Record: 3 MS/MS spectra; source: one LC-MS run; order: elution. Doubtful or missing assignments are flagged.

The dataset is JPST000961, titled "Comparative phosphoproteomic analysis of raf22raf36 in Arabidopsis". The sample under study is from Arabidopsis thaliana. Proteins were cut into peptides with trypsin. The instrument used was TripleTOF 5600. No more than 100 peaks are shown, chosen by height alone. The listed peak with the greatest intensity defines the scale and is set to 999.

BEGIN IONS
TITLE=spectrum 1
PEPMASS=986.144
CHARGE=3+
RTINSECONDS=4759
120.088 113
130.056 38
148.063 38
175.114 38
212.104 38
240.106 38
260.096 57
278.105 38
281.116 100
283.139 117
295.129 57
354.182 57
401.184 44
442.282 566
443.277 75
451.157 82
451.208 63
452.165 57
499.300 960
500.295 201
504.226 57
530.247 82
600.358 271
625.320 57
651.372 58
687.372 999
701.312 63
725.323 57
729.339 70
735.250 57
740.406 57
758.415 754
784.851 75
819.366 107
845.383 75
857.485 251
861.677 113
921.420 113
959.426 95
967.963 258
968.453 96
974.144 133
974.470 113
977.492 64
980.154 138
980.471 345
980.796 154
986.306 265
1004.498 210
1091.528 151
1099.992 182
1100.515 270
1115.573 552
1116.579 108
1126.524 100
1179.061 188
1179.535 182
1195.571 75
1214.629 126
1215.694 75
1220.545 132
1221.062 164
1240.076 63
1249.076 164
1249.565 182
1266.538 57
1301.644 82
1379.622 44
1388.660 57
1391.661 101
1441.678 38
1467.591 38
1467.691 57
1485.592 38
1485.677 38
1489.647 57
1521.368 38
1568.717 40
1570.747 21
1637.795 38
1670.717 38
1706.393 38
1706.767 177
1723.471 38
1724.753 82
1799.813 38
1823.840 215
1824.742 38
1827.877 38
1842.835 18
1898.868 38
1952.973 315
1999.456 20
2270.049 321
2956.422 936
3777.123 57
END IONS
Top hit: AASAAGTIM[Oxidation]TLSSW[Dioxidation]ATSSVEEVASTGPGIR - 40%
Peak identities: 442.282 (y4) | 499.300 (y5) | 600.358 (y6) | 687.372 (y7) | 758.415 (y8) | 857.485 (y9) | 1115.573 (y11) | 1214.629 (y12) | 1301.644 (y13) | 530.247 (b7) | 1004.498 (b11) | 1091.528 (b12) | 1467.691 (b15) | 1568.717 (b16) | 2270.049 (b23) | 740.406 (y8-H2O) | 967.963 (y19-H2O++) | 212.104 (b3-H2O) | 283.139 (b4-H2O) | 354.182 (b5-H2O) | 625.320 (b8-H2O) | 1724.753 (b18-H2O) | 1823.840 (b19-H2O) | 980.154 (precursor-H2O+++) | 980.471 (precursor-NH3+++) | 2956.422 (precursor) | 1116.579 (y11 M+1)

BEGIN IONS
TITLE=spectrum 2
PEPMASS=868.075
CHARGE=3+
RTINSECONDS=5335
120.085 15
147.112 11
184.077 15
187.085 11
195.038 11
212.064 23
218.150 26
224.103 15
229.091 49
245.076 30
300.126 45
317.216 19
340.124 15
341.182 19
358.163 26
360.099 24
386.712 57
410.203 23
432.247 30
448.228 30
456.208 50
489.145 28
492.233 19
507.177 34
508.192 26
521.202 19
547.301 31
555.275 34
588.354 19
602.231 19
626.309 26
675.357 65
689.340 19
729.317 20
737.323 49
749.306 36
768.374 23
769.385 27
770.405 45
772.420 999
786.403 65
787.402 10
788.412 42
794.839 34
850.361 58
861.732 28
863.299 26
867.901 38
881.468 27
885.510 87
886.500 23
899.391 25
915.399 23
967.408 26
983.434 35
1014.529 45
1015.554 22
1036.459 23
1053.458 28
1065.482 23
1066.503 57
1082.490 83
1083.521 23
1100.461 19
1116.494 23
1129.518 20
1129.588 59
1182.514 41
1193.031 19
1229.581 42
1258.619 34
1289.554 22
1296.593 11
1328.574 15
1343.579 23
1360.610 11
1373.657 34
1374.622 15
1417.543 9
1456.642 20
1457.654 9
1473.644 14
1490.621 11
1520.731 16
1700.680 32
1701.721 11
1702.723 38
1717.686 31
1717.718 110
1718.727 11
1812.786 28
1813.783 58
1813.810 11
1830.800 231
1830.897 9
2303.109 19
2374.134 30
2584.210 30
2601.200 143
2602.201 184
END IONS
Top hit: NNAGYP[Oxidation]HNVVFDEDEIPSGVDVAK - 40%; NNAGYPH[Oxidation]NVVFDEDEIPSGVDVAK - 30%
Peak identities for the first candidate: 147.112 (y1) | 218.150 (y2) | 317.216 (y3) | 432.247 (y4) | 675.357 (y7) | 772.420 (y8) | 386.712 (y8++) | 885.510 (y9) | 1014.529 (y10) | 1129.588 (y11) | 1258.619 (y12) | 1373.657 (y13) | 1520.731 (y14) | 2303.109 (y21) | 2374.134 (y22) | 229.091 (b2) | 300.126 (b3) | 983.434 (b9) | 1082.490 (b10) | 1229.581 (b11) | 1473.644 (b13) | 737.323 (b13++) | 794.839 (b14++) | 1717.718 (b15) | 1830.800 (b16) | 1036.459 (b19++) | 1193.031 (b22++) | 212.064 (b2-NH3) | 340.124 (b4-NH3) | 1065.482 (b10-NH3) | 1456.642 (b13-NH3) | 1700.680 (b15-NH3) | 850.361 (b15-H2O++) | 1812.786 (b16-H2O) | 1813.783 (b16-NH3) | 2602.201 (precursor) | 245.076 (int. DE) | 341.182 (int. PSGV) | 358.163 (int. DEI) | 456.208 (int. PSGVD) | 489.145 (int. DEDE) | 507.177 (int. FDED) | 555.275 (int. PSGVDV) | 1457.654 (b13-NH3 M+1) | 1718.727 (b15 M+1)

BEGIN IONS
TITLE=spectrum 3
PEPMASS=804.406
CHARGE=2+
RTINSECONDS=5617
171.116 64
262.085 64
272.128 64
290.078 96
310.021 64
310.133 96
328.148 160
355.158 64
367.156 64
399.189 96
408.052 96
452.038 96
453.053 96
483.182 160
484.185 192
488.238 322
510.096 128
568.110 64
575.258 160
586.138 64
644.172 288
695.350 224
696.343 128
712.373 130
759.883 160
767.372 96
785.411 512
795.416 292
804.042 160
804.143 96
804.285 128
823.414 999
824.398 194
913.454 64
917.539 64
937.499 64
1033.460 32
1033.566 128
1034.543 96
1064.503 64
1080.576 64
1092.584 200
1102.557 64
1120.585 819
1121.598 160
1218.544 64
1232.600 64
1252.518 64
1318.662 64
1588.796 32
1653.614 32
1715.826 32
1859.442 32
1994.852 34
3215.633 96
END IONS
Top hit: DRFYIQPLSPTEAA - 90%
Peak identities: 488.238 (y5) | 575.258 (y6) | 785.411 (y8) | 913.454 (y9) | 695.350 (b5) | 823.414 (b6) | 1033.566 (b8) | 1120.585 (b9) | 1318.662 (b11) | 759.883 (b13++) | 272.128 (y3-H2O) | 1102.557 (b9-H2O) | 1092.584 (a9) | 795.416 (precursor-H2O++) | 399.189 (int. PTEA)